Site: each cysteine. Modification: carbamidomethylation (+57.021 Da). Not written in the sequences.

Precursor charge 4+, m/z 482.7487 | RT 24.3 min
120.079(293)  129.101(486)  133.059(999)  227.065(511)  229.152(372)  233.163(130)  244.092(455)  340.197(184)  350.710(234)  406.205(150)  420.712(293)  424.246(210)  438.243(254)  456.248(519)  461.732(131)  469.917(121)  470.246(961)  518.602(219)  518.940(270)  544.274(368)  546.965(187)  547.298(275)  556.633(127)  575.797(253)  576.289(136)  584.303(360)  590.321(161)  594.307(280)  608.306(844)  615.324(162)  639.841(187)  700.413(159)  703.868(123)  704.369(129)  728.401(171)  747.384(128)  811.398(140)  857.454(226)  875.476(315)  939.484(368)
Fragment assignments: 133.059 (y1), 420.712 (b9++), 939.484 (b10), 470.246 (b10++), 575.797 (b13++), 639.841 (b14++), 703.868 (b15++), 518.602 (b16+++), 244.092 (y2-H2O), 120.079 (b3-H2O++), 461.732 (b10-NH3++), 340.197 (int. PGGK), 615.324 (int. PGGKQF), 518.940 (b16+++ iso1), 704.369 (b15++ iso1)
First choice: KAGKGM(ox)HGGVPGGKQFIEN, fairly high, 90%
Modifications: oxidation on M6
Matched intensity: 42%
Bonds covered: 7 of 18
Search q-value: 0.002
Taxon: Homo sapiens

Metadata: Taxonomy: Homo sapiens. Conditions of this sample: material: tear fluid; extract: endogenous peptides (10 kDa filtrate). The samples were not digested with a protease. How were the spectra acquired? On Orbitrap Eclipse, using HCD.